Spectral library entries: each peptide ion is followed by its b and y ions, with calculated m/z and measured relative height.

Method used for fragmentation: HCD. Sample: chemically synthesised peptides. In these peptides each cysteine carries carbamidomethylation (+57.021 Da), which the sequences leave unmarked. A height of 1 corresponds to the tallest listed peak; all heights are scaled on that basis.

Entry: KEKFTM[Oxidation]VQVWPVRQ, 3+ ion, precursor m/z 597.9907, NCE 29
147.076/0.120 (y1)
250.153/0.100 (y4++)
303.178/0.030 (y2)
343.193/0.080 (y5++)
386.240/0.030 (b3)
391.199/0.020 (b6++)
402.246/0.030 (y3)
440.733/0.090 (b7++)
499.299/1.000 (y4)
504.763/0.140 (b8++)
533.308/0.020 (b4)
554.297/0.120 (b9++)
634.356/0.030 (b5)
647.337/0.040 (b10++)
685.378/0.640 (y5)
745.397/0.010 (b12++)
767.914/0.020 (y12++)
781.391/0.040 (b6)
784.446/0.370 (y6)
823.448/0.020 (b13++)
832.435/0.030 (y13++)
880.460/0.060 (b7)
912.505/0.120 (y7)
1008.518/0.060 (b8)
1011.573/0.020 (y8)
1107.587/0.080 (b9)

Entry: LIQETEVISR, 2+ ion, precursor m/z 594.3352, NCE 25
175.119/0.040 (y1)
227.175/0.490 (b2)
262.151/0.220 (y2)
352.701/0.040 (y6++)
355.234/0.250 (b3)
375.235/0.220 (y3)
474.303/0.200 (y4)
481.251/0.780 (y8++)
484.277/0.090 (b4)
537.793/0.160 (y9++)
585.324/0.120 (b5)
603.346/0.190 (y5)
704.394/0.380 (y6)
714.367/0.020 (b6)
813.435/0.030 (b7)
833.436/0.560 (y7)
926.519/0.010 (b8)
961.495/1.000 (y8)
1074.579/0.030 (y9)

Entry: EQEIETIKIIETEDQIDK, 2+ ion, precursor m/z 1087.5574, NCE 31
147.113/0.300 (y1)
258.108/0.460 (b2)
262.140/0.680 (y2)
375.224/0.190 (y3)
387.151/0.720 (b3)
500.235/0.150 (b4)
503.282/0.330 (y4)
618.309/0.170 (y5)
629.278/0.170 (b5)
730.325/0.130 (b6)
843.409/0.120 (b7)
848.400/0.530 (y7)
894.485/0.130 (y15++)
959.007/0.430 (y16++)
977.442/0.640 (y8)
1023.036/0.120 (y17++)
1084.589/0.360 (b9)
1090.526/0.860 (y9)
1197.672/0.340 (b10)
1203.610/0.880 (y10)
1331.705/1.000 (y11)
1444.789/0.160 (y12)
1545.837/0.340 (y13)

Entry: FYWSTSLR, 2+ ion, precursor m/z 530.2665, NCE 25
175.119/0.010 (y1)
311.139/0.240 (b2)
375.201/0.070 (y6++)
456.732/0.040 (y7++)
476.283/0.080 (y4)
497.218/0.040 (b3)
563.315/0.360 (y5)
584.250/0.010 (b4)
749.394/1.000 (y6)
912.457/0.080 (y7)

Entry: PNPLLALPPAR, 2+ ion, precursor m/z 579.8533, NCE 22
175.119/0.020 (y1)
212.103/0.830 (b2)
309.156/0.050 (b3)
422.240/0.220 (b4)
440.262/1.000 (y4)
474.305/0.920 (y9++)
531.327/0.100 (y10++)
535.324/0.290 (b5)
553.346/0.310 (y5)
606.361/0.270 (b6)
624.383/0.590 (y6)
719.445/0.490 (b7)
737.467/0.370 (y7)
816.498/0.010 (b8)
850.551/0.060 (y8)
947.604/0.920 (y9)
1061.647/0.010 (y10)

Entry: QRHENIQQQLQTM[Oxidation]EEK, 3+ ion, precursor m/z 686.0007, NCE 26
147.113/0.100 (y1)
276.155/0.100 (y2)
285.167/0.100 (b2)
333.159/0.300 (b5++)
389.701/0.400 (b6++)
405.198/0.050 (y3)
422.226/0.050 (b3)
447.715/0.050 (y7++)
453.731/0.950 (b7++)
517.760/0.700 (b8++)
551.268/0.100 (b4)
552.233/0.100 (y4)
575.774/0.100 (y9++)
581.789/1.000 (b9++)
638.331/0.600 (b10++)
639.803/0.100 (y10++)
653.281/0.450 (y5)
665.311/0.300 (b5)
702.361/0.250 (b11++)
753.367/0.050 (y12++)
778.395/0.450 (b6)
781.340/0.700 (y6)
886.418/0.100 (y14++)
890.923/0.050 (b14++)
894.424/0.700 (y7)
906.454/0.400 (b7)
955.445/0.100 (b15++)
1022.482/0.450 (y8)
1034.513/0.150 (b8)
1150.541/0.500 (y9)
1278.599/0.150 (y10)

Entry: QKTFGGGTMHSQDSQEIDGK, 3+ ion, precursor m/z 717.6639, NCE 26
147.113/0.105 (y1)
204.134/0.316 (y2)
319.161/0.105 (y3)
505.277/0.105 (b4)
622.281/0.053 (y11++)
776.378/0.105 (y7)
795.347/0.158 (y15++)
823.857/0.526 (y16++)
891.405/0.053 (y8)
897.392/0.474 (y17++)
947.915/1.000 (y18++)
1106.496/0.211 (y10)